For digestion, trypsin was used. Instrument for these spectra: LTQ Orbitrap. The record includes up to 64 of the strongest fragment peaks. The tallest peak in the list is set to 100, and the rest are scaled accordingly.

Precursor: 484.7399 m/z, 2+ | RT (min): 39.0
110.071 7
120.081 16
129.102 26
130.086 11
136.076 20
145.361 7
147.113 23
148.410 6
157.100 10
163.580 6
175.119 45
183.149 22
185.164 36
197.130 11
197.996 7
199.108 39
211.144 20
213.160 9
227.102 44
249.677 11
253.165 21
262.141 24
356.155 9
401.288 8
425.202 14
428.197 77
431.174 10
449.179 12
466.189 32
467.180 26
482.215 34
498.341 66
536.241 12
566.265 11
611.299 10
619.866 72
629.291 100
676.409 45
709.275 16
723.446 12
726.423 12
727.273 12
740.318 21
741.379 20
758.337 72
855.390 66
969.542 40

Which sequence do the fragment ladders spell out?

Precursor m/z = 484.7399, charge = 2+, neutral mass = 967.465 Da.

Series: y; read from: C-terminus; start: water plus a proton (19.018):
y1 147.113: +128.095 = K
y2 262.141: +115.028 = D
y3 425.202: +163.061 = Y
y5 629.291: +204.089 = possibly F + G (order not shown)
y6 758.337: +129.046 = E
y7 855.390: +97.053 = P
What remains between the final y ion and the whole peptide (MH+)? 113.08 = L/I

These singly charged ions give only part of the sequence: LPE<204.089>YDK. Leu and Ile weigh the same, so both are written L.

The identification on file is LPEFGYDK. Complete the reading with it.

FG accounts for the 204.089 gap (calc. 204.090).
Its calculated mass is 967.465 Da, and the precursor gives 967.465.

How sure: confident
Fragment annotation:
| m/z | ion |
|---|---|
| 629.29 | y5 |
| 428.20 | y7++ |
| 758.34 | y6 |
| 855.39 | y7 |
| 129.10 | y1-H2O |
| 262.14 | y2 |
| 147.11 | y1 |
| 183.15 | a2 |
| 740.32 | y6-H2O |
| 211.14 | b2 |
| 136.08 | imm(Y) |
| 120.08 | imm(F) |
| 425.20 | y3 |
| 130.09 | y1-NH3 |